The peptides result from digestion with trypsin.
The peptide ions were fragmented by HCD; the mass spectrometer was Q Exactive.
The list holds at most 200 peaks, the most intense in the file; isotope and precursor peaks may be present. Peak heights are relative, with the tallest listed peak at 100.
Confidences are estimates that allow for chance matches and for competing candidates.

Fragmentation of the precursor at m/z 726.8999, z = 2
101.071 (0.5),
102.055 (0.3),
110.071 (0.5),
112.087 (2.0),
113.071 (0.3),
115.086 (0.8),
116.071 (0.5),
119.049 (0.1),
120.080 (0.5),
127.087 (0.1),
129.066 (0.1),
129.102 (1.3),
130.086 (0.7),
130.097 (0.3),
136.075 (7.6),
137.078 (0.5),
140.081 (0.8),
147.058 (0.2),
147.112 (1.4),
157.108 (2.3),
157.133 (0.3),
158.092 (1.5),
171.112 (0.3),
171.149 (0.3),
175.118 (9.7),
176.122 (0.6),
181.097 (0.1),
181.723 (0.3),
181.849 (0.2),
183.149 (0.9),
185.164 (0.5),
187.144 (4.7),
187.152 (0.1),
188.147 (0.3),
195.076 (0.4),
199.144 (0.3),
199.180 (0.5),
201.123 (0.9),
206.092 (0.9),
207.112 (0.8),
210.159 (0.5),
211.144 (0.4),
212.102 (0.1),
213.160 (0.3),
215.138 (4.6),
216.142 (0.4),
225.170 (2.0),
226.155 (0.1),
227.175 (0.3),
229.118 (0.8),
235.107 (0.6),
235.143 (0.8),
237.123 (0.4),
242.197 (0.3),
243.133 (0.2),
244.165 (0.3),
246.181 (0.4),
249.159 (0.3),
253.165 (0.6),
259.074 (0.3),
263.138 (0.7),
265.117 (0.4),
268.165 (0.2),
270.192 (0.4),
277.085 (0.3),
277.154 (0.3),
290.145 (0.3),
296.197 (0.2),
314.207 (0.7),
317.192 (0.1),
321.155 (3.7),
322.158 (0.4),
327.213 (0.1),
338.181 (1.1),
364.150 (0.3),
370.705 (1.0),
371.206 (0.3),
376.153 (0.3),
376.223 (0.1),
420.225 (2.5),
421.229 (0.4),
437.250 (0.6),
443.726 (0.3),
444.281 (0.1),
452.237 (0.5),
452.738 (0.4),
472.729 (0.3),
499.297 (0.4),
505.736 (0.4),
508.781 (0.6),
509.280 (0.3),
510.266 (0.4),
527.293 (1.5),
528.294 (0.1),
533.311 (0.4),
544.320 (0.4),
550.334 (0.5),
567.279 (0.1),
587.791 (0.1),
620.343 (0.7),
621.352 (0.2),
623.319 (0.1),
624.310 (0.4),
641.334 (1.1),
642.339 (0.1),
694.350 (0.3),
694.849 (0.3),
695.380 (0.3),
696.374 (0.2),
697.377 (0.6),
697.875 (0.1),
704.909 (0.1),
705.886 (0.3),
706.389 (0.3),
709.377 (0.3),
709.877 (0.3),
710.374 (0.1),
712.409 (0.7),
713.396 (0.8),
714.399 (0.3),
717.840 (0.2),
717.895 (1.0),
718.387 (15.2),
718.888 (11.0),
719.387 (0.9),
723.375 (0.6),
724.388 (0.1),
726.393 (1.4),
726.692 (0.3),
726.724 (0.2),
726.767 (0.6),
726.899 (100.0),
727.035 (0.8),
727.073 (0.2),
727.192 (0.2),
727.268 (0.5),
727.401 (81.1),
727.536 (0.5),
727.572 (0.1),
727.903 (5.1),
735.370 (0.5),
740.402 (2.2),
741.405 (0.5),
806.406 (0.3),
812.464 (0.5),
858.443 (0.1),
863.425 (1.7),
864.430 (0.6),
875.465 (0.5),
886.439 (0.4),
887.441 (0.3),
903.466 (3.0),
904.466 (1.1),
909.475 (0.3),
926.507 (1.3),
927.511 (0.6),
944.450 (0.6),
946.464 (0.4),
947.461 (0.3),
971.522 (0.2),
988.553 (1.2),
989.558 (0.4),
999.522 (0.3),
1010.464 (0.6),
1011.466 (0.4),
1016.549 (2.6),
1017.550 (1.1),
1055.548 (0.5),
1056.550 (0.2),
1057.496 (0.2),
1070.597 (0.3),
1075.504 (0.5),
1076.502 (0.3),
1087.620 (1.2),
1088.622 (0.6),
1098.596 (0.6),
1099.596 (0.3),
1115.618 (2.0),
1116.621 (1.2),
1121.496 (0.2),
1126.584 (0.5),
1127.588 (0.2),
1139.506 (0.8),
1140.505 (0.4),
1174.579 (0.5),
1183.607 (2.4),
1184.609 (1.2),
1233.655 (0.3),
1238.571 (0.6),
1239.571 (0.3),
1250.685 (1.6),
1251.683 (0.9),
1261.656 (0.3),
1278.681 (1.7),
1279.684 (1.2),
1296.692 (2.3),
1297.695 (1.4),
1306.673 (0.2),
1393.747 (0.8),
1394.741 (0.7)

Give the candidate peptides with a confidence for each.
RLGAENVYIVYR
Chance of being right: 0.99

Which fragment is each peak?
726.899 -> prec^2, 718.387 -> prec-17^2, 718.888 -> prec-17^2 iso1, 175.118 -> y1, 136.075 -> imm. Y, 321.155 -> y2-17, 903.466 -> b8, 1016.549 -> b9, 420.225 -> y3-17, 1183.607 -> y10, 157.108 -> y1-18, 1296.692 -> y11, 740.402 -> b7, 1115.618 -> b10, 112.087 -> imm. R-17, 1278.681 -> b11, 1250.685 -> a11, 158.092 -> y1-17, 527.293 -> b5, 1297.695 -> y11 iso1, 926.507 -> y7, 1279.684 -> b11 iso1, 1087.620 -> a10, 988.553 -> a9, 1184.609 -> y10 iso1, 1116.621 -> b10 iso1, 338.181 -> y2, 641.334 -> b6, 904.466 -> b8 iso1, 1017.550 -> b9 iso1, 717.895 -> prec-18^2, 370.705 -> b7^2, 719.387 -> prec-17^2 iso2, 1251.683 -> a11 iso1, 713.396 -> y5, 235.143 -> int VY-28, 263.138 -> int VY, 712.409 -> a7, 437.250 -> y3, 1098.596 -> b10-17, 508.781 -> b9^2, 723.375 -> b7-17, 176.122 -> y1 iso1, 927.511 -> y7 iso1, 253.165 -> b2-17, 1088.622 -> a10 iso1, 185.164 -> int IV-28, 137.078 -> imm. Y iso1, 550.334 -> y4, 875.465 -> a8, 812.464 -> y6, 101.071 -> int GA-28, 741.405 -> b7 iso1, 452.237 -> b8^2, 1055.548 -> y8, 1126.584 -> y9, 510.266 -> b5-17, 989.558 -> a9 iso1, 886.439 -> b8-17, 421.229 -> y3-17 iso1, 624.310 -> b6-17, 499.297 -> a5, 270.192 -> b2, 533.311 -> y4-17, 452.738 -> b8^2 iso1, 322.158 -> y2-17 iso1, 249.159 -> int YI-28, 999.522 -> b9-17, 213.160 -> int IV, 509.280 -> b9^2 iso1, 277.154 -> int YI, 714.399 -> y5 iso1, 1099.596 -> b10-17 iso1, 371.206 -> b7^2 iso1, 443.726 -> b8-17^2, 171.112 -> int LG, 1261.656 -> b11-17, 242.197 -> a2, 887.441 -> b8-17 iso1, 909.475 -> y7-17, 102.055 -> imm. E, 1056.550 -> y8 iso1, 696.374 -> y5-17, 1127.588 -> y9 iso1, 642.339 -> b6 iso1, 623.319 -> b6-18, 528.294 -> b5 iso1, 376.223 -> int VYI, 327.213 -> b3, 129.066 -> int GA

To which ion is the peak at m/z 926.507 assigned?
That peak, m/z 926.507, is y7: the last 7 residues (NVYIVYR), charge 1+.

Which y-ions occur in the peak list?
y1, y2, y3, y4, y5, y6, y7, y8, y9, y10 and y11.

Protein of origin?
Glutamate synthase (NADPH), homotetrameric (Cthe_0372, A3DCD1, Acetivibrio thermocellus), residues 301 to 312 (shared; other genes: 1).